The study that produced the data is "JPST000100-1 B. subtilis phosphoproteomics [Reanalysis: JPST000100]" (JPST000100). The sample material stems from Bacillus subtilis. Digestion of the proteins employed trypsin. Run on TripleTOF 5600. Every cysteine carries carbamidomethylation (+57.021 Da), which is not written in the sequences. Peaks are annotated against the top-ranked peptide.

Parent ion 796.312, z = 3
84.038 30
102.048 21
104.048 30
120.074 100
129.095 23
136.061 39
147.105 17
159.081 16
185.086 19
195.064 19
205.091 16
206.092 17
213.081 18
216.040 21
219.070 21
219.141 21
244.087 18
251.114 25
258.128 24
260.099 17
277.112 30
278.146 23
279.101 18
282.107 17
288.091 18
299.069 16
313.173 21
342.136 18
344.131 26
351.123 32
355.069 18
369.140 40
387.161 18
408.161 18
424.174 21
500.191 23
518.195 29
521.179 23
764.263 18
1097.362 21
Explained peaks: y3 at 521.179, y5 at 764.263, y8 at 1097.362, b5-H2O at 518.195, Imm-Y(ph) at 216.040
Match: ETSSMFVTMFESMDNEY[+79.9663]MK
How sure: 0.60
Could also be: other (0.40)